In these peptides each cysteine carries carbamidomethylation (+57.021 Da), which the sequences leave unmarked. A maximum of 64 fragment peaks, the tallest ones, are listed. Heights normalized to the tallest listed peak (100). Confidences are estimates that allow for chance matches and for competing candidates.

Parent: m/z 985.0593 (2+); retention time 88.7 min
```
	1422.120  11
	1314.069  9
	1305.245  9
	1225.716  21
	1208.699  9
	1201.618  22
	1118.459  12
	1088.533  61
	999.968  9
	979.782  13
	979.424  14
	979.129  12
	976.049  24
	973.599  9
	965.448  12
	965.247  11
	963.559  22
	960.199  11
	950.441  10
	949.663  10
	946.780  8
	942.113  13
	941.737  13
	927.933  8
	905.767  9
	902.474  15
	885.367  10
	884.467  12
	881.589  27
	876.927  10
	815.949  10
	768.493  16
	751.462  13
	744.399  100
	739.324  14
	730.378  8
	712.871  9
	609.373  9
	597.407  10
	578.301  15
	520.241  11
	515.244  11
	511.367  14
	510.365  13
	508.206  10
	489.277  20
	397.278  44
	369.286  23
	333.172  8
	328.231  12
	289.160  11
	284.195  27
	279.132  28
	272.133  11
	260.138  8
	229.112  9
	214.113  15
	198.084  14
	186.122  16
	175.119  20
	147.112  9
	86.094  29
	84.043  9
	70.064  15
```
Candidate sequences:
1. VIALLSK[Carbamyl]LGEGTPGTSINR: 0.85
Mods: carbamylation on K7
Theoretical neutral mass: 1968.1004 Da
Precursor mass error: +1.9 ppm
Matched intensity: 52%
From protein: acetyl-CoA C-acyltransferase (paaJ, I3R638)
Residues: 69-87
Organism: Haloferax mediterranei
Peak labels:
  70.064 Imm-P
  84.043 Imm-E-H2O
  86.094 Imm-L/I
  175.119 y1
  272.133 y2-NH3
  284.195 b3
  289.160 y2
  369.286 a4
  397.278 b4
  489.277 y4
  510.365 b5
  730.378 y14^2
  744.399 y7
  768.493 b7
  881.589 b8
  884.467 y9-H2O
  902.474 y9
  976.049 parent-H2O^2
  1088.533 y11
  1201.618 y12
  1208.699 b12-NH3
  1225.716 b12

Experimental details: organism=Haloferax mediterranei ATCC 33500. The protein sample was treated with trypsin for digestion. The fragments were produced by CID.